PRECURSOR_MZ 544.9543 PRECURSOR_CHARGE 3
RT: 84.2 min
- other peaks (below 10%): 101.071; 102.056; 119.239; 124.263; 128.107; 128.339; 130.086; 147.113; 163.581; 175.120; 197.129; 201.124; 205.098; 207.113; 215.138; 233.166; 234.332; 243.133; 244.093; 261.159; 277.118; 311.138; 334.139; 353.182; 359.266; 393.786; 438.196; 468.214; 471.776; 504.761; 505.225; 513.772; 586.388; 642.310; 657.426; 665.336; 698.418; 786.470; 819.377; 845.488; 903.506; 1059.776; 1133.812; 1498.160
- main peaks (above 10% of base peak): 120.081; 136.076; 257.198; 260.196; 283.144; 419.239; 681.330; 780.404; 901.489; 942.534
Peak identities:
147.113 y1+
260.196 y2+
359.266 y3+
586.388 y5+
657.426 y6+
786.470 y7+
901.489 y8+
243.133 b2+
130.086 y1-NH3+
353.182 b3-H2O+
468.214 b4-H2O+
102.056 a1+
215.138 a2+
101.071 immonium Q
120.081 immonium F
Leading candidate: ELQDFVDEANIVLK
How sure: 99%
Chemical formula: C73H117N17O25; Theoretical neutral mass: 1631.8407 Da; Mass error: +0.3 ppm; Explained intensity: 35%; Cleavages seen: 8 of 13; Protein's organism: Drosophila melanogaster; Neutral mass: 1631.841 Da

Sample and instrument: The sample comes from Drosophila melanogaster. Sample conditions: strain: w1118; material: sperm from seminal vesicles; time: 7 days old; medium: cornmeal medium. The protease used was trypsin. Instrument: Q Exactive.